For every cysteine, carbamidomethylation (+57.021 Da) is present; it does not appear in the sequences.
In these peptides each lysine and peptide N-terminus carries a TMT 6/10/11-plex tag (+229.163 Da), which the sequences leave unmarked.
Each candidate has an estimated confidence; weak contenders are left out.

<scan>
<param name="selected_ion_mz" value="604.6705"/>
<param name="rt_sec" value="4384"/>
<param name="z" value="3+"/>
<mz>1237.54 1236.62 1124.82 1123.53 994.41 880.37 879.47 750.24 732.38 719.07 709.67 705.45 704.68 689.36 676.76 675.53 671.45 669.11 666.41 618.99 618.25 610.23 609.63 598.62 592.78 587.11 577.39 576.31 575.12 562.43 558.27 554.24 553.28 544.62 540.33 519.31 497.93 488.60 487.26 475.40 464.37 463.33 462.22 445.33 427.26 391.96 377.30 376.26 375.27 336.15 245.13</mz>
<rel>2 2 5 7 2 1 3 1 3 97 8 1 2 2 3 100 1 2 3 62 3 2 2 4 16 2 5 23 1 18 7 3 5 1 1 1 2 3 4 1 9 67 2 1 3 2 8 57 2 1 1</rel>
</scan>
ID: AWSGTFDELLSK
Estimated probability: 99%
PTMs: only the fixed ones; Formula: C78[13C]8H132N16[15N]2O24; Calculated mass: 1810.9871 Da; Error: +1.4 ppm; Share of listed intensity explained: 86%; Bond coverage: 7 of 11; Source protein: Cationic amino acid transporter 2 (SLC7A2, P52569); Order not fixed by the main ion series: A1-W2, S3-T5, D7-E8
Explained peaks: 376.26 is y1, 377.30 is y1 iso1, 463.33 is y2, 464.37 is y2 iso1, 487.26 is b2, 553.28 is b8-18^2, 562.43 is b8^2, 576.31 is y3, 577.39 is y3 iso1, 598.62 is precursor-18^3, 618.99 is b9^2, 666.41 is b10-18^2, 675.53 is b10^2, 689.36 is y4, 709.67 is b11-18^2, 719.07 is b11^2, 732.38 is b5, 879.47 is b6, 880.37 is b6 iso1, 1123.53 is b8, 1236.62 is b9

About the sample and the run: The biological material was derived from Homo sapiens. Doxycycline-induced AT1R-APEX cells, biotin-phenol/H2O2 labeling, TCA precipitation, streptavidin enrichment, LysC/trypsin on-bead digestion, SL-TMT labeling and pooling, Sep-Pak C18; Orbitrap Fusion / Fusion Lumos LC-MS/MS. Conditions of this sample: material: cells (streptavidin-enriched proximity-labeled proteins); genotype: doxycycline-inducible AT1R-APEX overexpression; extract: biotin-streptavidin enrichment; method: TMT multiplexed labeling, Orbitrap. Protease used: trypsin. Ions fragmented via CID. Fragment masses are of low resolution, good to about 0.5 m/z.